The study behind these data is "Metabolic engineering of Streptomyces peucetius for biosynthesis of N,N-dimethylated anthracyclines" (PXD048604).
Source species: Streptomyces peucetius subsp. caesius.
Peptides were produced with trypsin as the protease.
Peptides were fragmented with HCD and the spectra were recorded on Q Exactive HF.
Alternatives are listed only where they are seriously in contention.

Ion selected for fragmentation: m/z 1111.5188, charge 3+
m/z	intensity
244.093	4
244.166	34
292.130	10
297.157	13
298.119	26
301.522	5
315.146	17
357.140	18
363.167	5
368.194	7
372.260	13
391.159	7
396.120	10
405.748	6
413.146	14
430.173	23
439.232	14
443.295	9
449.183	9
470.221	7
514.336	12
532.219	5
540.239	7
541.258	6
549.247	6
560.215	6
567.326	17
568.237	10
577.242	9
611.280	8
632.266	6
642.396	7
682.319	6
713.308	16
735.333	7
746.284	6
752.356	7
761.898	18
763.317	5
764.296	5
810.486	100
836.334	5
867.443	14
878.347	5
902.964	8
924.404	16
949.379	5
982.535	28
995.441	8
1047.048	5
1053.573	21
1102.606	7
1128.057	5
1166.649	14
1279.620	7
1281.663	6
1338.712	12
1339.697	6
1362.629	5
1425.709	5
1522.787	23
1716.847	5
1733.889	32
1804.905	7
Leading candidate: WQDFWDAEGTYQAPNPSGDLAGDPAQAAKPK at M+1, 0.85
Formula: C149H211N39O49
Calculated mass: 3330.5218 Da
Intensity explained: 80%
Bond coverage: 21 of 30
Precursor neutral mass: 3331.535 Da (M+1 peak)
Annotated peaks: 810.486 = y8, 244.166 = y2, 1733.889 = y18, 982.535 = y10, 298.119 = b2-NH3, 1522.787 = y16, 430.173 = b3, 1053.573 = y11, 357.140 = PSGD internal, 761.898 = y16^2, 315.146 = b2, 567.326 = PAQAAK internal, 867.443 = y18^2, 439.232 = PAQAA internal, 1166.649 = y12, 413.146 = b3-NH3, 372.260 = y3, 297.157 = QAP internal, 1338.712 = y14, 514.336 = y5, 292.130 = YQ internal, 568.237 = PNPSGD internal, 577.242 = b4, 449.183 = DFW internal, 443.295 = y4, 902.964 = y19^2, 368.194 = PAQA internal, 391.159 = QDF internal, 1804.905 = y19, 642.396 = y6, 1281.663 = y13, 746.284 = b5-NH3, 405.748 = y8^2, 541.258 = PSGDLA internal, 560.215 = b4-NH3, 549.247 = a4, 949.379 = b7, 878.347 = b6, 763.317 = b5, 1425.709 = y15, 363.167 = YQA internal, 1716.847 = y18-NH3, 244.093 = QD internal